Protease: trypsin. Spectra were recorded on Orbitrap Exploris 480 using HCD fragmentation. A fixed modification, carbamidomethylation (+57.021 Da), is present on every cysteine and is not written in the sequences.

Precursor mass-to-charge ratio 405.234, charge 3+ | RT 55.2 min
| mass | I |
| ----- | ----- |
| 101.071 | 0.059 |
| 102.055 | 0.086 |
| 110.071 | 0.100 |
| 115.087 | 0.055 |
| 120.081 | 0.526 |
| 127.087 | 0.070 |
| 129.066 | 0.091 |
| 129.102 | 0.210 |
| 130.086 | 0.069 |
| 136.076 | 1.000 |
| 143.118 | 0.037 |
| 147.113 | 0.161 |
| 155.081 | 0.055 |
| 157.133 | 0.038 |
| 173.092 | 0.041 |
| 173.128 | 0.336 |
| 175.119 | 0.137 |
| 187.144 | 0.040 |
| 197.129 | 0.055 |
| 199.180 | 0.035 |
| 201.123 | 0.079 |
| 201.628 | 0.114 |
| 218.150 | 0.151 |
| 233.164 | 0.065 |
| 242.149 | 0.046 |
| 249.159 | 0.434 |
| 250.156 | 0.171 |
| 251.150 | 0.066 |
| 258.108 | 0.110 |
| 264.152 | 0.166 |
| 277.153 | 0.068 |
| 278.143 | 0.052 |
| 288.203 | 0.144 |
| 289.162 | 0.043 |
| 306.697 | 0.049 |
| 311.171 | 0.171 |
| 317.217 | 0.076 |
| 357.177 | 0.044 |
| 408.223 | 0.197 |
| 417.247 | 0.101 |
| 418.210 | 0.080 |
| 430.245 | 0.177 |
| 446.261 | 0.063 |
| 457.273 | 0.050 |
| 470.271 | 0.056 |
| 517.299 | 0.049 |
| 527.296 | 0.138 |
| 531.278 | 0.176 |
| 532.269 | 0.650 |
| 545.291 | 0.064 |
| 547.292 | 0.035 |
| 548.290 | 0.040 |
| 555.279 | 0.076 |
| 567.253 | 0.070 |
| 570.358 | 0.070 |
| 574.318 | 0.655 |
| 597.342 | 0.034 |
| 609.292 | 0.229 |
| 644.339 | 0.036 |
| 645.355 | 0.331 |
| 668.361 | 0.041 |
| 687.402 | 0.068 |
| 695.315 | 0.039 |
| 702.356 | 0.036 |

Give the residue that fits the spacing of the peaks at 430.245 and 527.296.
For a gap of 97.051, the match is proline (P), with residue mass 97.053.

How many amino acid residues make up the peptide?
12 residues long.

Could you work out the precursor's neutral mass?
Neutral mass: 1212.680 Da; formula: (m/z − 1.00728) × 3.

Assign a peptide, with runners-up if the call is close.
FKGPPIGAEVAK [99%]

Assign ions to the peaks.
147.113 → y1 +K
218.150 → y2 +A
317.217 → y3 +V
446.261 → y4 +E
517.299 → y5 +A
574.318 → y6 +G
687.402 → y7 +I
430.245 → b4
527.296 → b5 +P
264.152 → b5^2
129.102 → y1-H2O
130.086 → y1-NH3
201.123 → y2-NH3
242.149 → int. IGA
258.108 → int. GAE
357.177 → int. GAEV
102.055 → imm. E
120.081 → imm. F

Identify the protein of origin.
Transmembrane component of ABC transporter (RL3347, Q1MDZ3, Rhizobium johnstonii), residues 491 to 502 (not unique: other genes encoding it, 12).